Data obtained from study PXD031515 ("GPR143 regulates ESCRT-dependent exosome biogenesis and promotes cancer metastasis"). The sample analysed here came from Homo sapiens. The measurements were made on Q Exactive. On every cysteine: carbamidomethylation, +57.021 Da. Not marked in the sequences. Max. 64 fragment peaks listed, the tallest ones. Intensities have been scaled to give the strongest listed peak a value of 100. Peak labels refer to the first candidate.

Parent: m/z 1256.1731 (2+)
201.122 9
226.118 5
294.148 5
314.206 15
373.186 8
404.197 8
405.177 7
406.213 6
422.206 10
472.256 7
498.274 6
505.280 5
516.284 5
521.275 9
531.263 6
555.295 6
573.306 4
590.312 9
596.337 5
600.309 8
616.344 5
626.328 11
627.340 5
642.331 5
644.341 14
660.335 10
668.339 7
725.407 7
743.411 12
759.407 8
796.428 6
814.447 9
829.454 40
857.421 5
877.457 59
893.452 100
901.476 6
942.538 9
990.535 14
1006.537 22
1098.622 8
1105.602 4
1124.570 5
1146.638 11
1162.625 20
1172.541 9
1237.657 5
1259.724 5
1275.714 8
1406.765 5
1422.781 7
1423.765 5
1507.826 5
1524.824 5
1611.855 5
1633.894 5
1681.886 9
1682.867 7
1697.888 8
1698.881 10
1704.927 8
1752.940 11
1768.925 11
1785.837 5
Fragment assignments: b2 201.122, PQ internal 226.118, y2 294.148, b3 314.206, PQF internal 373.186, y3-H2O 404.197, y3-NH3 405.177, y3 422.206, PQFV internal 472.256, b5-H2O 498.274, b5 516.284, y4 521.275, b6-H2O 555.295, b6 573.306, PQFVQ internal 600.309, a7 616.344, b7-H2O 626.328, b7-H2O isotope 627.340, b7 644.341, y5 668.339, b8-H2O 725.407, b8 743.411, b9 814.447, y7-CH4SO 829.454, y7 893.452, b10 901.476, y8-CH4SO 942.538, y8 1006.537, y10-CH4SO 1098.622, y9 1105.602, y10 1162.625, y11 1275.714, y12 1422.781, y12 isotope 1423.765, y15-CH4SO 1633.894, y15 1697.888, y15 isotope 1698.881, y16-CH4SO 1704.927, y16 1768.925
Sequence: SLLMAGAVASSTFLGVIPQFVQM(+15.99)K
Est. probability: 99%
Modifications: oxidation on M23
Molecular formula: C114H187N27O32S2
Calculated mass: 2510.3277 Da
Error: +1.6 ppm
Protein's organism: Homo sapiens
Measured neutral mass: 2510.332 Da